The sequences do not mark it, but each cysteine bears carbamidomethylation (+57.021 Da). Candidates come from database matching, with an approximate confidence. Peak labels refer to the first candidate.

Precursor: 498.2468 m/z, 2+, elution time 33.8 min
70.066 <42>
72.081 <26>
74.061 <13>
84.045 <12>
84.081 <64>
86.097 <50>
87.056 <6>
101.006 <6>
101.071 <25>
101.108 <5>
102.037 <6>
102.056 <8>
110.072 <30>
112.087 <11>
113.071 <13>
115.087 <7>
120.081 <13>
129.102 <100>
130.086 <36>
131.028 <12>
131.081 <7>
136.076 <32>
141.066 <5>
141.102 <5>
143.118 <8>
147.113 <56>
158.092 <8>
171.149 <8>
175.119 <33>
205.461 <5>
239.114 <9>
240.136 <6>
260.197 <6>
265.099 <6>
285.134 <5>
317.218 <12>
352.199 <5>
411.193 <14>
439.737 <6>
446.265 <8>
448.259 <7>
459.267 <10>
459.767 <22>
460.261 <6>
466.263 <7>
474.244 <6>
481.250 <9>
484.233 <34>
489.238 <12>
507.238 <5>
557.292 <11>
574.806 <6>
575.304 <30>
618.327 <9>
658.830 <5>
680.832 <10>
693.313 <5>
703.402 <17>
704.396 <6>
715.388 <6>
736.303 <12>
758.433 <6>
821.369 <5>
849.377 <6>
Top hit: no peptide assigned

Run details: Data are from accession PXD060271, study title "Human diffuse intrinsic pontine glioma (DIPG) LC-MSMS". The sample was obtained from Homo sapiens. Recorded for this sample: material: cells; extract: anti-Flag immunoprecipitation. Digested with trypsin. MS2 spectra: HCD, acquired on Q Exactive HF.